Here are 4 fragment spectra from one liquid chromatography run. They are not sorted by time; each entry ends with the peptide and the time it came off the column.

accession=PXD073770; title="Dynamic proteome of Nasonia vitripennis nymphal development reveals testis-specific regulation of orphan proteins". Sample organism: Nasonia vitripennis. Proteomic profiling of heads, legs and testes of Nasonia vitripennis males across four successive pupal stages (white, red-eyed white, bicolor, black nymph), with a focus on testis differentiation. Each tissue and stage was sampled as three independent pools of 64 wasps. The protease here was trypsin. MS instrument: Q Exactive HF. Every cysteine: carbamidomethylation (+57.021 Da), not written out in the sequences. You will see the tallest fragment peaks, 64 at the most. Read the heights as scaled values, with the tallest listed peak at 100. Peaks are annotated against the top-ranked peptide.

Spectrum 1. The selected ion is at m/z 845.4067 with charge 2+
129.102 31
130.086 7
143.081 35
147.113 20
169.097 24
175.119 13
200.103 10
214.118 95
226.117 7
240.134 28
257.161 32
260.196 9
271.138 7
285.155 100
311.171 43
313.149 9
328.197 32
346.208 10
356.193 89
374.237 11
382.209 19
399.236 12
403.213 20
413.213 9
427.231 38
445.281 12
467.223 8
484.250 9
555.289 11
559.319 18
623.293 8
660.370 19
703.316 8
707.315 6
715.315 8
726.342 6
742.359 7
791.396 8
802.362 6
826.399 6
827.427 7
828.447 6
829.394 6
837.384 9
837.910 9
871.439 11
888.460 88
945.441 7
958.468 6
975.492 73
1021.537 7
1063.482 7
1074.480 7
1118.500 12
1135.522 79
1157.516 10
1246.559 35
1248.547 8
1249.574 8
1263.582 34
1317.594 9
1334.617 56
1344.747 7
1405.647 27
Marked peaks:
- 129.102: y1-H2O
- 130.086: y1-NH3
- 143.081: b2
- 147.113: y1
- 200.103: internal AQ
- 214.118: b3
- 257.161: a4
- 260.196: y2
- 271.138: internal AAQ
- 285.155: b4
- 328.197: a5
- 356.193: b5
- 374.237: y3
- 399.236: a6
- 413.213: internal NANI
- 427.231: b6
- 445.281: y4
- 555.289: b7
- 559.319: y5
- 623.293: y11-H2O++
- 660.370: y6
- 715.315: b8
- 871.439: y8-NH3
- 888.460: y8
- 958.468: y9-NH3
- 975.492: y9
- 1118.500: y10-NH3
- 1135.522: y10
- 1246.559: y11-NH3
- 1263.582: y11
- 1317.594: y12-NH3
- 1334.617: y12
- 1405.647: y13
Leading candidate: AAAAAAQCSPMTNANIK (prob. 99%)
Elution time: 33.0 minutes

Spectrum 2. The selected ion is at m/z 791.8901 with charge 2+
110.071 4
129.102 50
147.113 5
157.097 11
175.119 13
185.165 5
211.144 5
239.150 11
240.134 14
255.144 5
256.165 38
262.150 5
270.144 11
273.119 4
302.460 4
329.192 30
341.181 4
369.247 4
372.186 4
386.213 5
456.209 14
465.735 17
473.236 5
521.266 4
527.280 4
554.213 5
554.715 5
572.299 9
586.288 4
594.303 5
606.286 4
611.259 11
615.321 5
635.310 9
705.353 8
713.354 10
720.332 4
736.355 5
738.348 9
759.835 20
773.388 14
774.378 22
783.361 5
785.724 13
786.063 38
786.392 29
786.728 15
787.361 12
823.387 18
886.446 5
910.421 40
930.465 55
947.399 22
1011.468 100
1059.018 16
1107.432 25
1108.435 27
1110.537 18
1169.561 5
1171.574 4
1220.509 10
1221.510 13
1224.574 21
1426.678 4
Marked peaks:
- 175.119: y1
- 270.144: b3-H2O
- 273.119: internal SAN
- 341.181: b4-H2O
- 372.186: internal SANV
- 456.209: b5-NH3
- 473.236: b5
- 521.266: y5
- 572.299: b6
- 635.310: y6
- 736.355: y7
- 823.387: y8
- 910.421: y9
- 1011.468: y10
- 1110.537: y11
- 1224.574: y12
Leading candidate: LSSANVTSSTNSTSAR (prob. 99%)
Elution time: 21.6 minutes

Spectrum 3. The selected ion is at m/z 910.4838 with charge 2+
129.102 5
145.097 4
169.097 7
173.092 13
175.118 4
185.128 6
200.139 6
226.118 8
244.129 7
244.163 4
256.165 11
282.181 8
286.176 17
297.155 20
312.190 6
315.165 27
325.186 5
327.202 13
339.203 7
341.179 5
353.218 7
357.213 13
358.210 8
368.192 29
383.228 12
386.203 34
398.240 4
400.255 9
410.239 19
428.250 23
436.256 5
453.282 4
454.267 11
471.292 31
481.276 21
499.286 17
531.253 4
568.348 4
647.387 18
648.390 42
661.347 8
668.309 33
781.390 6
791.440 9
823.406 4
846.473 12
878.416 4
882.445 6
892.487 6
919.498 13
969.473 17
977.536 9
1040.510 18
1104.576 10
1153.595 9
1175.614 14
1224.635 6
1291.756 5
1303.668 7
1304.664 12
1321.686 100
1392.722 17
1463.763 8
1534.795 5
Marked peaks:
- 145.097: a2
- 169.097: internal AP
- 173.092: b2
- 185.128: internal AI
- 256.165: internal AIA
- 282.181: internal PAL
- 286.176: b3
- 327.202: internal AIAA
- 339.203: b4-H2O
- 353.218: internal APAL
- 357.213: b4
- 400.255: a5
- 410.239: b5-H2O
- 428.250: b5
- 471.292: a6
- 481.276: b6-H2O
- 499.286: b6
- 531.253: y5
- 661.347: y13++
- 668.309: y6
- 781.390: y7
- 882.445: y8
- 969.473: y9
- 1040.510: y10
- 1153.595: y11
- 1224.635: y12
- 1303.668: y13-H2O
- 1304.664: y13-NH3
- 1321.686: y13
- 1392.722: y14
- 1463.763: y15
- 1534.795: y16
Leading candidate: TAIAAAPALASTIHQGQAQ (prob. 99%)
Elution time: 55.8 minutes

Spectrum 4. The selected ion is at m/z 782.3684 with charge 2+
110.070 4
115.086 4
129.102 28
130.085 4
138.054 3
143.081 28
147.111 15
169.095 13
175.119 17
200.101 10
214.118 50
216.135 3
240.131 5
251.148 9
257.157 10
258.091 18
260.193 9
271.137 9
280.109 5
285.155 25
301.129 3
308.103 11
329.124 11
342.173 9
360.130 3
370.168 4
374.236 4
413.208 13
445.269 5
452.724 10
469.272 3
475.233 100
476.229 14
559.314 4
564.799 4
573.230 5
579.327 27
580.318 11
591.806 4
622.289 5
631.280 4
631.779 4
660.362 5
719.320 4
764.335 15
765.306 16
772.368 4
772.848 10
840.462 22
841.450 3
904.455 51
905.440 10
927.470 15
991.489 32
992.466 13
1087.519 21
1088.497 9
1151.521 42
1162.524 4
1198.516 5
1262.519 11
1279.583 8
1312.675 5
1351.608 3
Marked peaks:
- 115.086: a2
- 129.102: y1-H2O
- 130.085: y1-NH3
- 143.081: b2
- 147.111: y1
- 214.118: b3
- 257.157: a4
- 260.193: y2
- 271.137: internal AAQ
- 285.155: b4
- 342.173: internal AAAQ
- 360.130: internal AQC
- 374.236: y3
- 413.208: b5
- 445.269: y4
- 452.724: y8++
- 559.314: y5
- 573.230: b6
- 631.280: y11-H2O++
- 631.779: y11-NH3++
- 660.362: y6
- 904.455: y8
- 991.489: y9
- 1151.521: y10
- 1262.519: y11-NH3
- 1279.583: y11
Leading candidate: AAAAQCSPM[+15.9949]TNANIK (prob. 98%)
Elution time: 20.2 minutes